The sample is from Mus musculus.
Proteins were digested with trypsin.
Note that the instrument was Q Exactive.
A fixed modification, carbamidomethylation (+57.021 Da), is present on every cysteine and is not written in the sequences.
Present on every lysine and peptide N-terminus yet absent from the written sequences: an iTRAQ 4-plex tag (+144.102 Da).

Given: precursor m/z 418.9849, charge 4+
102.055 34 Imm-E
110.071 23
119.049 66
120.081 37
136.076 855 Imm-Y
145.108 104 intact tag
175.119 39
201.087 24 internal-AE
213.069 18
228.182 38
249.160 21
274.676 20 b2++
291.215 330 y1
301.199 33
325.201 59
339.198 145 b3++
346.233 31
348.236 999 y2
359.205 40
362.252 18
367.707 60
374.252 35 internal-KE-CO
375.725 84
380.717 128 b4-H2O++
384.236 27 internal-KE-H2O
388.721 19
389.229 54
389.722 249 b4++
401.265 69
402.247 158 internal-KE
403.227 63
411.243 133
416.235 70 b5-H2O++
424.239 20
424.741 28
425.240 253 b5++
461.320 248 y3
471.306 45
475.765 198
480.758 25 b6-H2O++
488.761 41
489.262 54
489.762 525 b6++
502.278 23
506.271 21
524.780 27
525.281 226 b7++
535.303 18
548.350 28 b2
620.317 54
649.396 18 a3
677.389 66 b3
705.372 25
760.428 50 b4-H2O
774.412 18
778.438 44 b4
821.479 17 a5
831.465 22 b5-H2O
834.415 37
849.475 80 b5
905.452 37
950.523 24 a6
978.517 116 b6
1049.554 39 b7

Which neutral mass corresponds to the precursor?
1671.910 Da, found by subtracting 1.00728 from the m/z and multiplying the difference by 4.

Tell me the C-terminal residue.
K, lysine.

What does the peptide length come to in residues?
It contains 11 residues.

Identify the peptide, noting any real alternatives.
MKETAEAYLGK
Probability: 90%
Runners-up: nothing close